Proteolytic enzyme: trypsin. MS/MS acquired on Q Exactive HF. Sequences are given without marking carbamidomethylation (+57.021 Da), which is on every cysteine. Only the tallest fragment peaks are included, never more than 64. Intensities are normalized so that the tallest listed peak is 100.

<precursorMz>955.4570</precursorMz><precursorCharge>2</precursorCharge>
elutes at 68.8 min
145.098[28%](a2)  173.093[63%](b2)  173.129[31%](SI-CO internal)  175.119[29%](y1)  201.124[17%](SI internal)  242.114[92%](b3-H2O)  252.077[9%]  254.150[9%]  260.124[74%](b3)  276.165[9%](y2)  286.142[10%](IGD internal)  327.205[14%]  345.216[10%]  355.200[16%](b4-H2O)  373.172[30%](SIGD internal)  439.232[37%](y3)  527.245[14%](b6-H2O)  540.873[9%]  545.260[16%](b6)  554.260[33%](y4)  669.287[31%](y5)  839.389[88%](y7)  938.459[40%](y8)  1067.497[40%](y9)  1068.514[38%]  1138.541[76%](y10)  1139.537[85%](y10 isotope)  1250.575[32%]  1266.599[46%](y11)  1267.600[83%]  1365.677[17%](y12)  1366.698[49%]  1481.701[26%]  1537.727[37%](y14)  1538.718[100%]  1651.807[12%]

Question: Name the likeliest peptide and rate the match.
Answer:
1. TASIGDVQAEVGIDDYTR (high)

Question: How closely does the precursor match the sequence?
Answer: Calculation gives m/z 955.4605, hence an error of -3.7 ppm.